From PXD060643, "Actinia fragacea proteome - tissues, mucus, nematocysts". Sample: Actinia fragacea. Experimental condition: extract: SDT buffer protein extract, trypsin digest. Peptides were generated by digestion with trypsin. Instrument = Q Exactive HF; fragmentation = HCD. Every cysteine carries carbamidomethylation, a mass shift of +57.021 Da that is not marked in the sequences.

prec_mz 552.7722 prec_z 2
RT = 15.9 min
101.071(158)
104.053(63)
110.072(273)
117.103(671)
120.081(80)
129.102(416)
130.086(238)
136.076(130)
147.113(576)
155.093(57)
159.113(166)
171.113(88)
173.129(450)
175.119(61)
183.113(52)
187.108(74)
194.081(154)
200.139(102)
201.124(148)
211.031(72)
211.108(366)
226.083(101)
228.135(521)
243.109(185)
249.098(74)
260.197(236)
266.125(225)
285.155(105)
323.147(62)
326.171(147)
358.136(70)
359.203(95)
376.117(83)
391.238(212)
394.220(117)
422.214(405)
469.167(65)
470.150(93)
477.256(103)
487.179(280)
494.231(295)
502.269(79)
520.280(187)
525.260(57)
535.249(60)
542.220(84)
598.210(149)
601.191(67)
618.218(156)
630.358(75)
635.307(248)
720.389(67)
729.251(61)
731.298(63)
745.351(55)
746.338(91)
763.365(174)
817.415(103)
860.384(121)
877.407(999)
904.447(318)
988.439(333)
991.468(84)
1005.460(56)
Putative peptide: VQNQDEMLK (0.99)
Error: +1.6 ppm
Backbone bonds with an ion: 8 of 8
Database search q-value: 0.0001
Source protein: ADP/ATP translocase (LOC116294648, A0A6P8HZN9)
Location: 37-45
Marked peaks: 101.07 immonium Q, 104.05 immonium M, 129.10 y(1)-18, 130.09 y(1)-17, 147.11 y(1), 200.14 a(2), 211.11 b(2)-17, 228.14 b(2), 243.11 int. QN, 260.20 y(2), 358.14 int. NQD, 376.12 int. DEM, 391.24 y(3), 487.18 int. NQDE, 494.23 y(8)-18^2, 502.27 y(4)-18, 520.28 y(4), 635.31 y(5), 745.35 y(6)-18, 746.34 y(6)-17, 763.37 y(6), 860.38 y(7)-17, 877.41 y(7), 988.44 y(8)-17, 1005.46 y(8)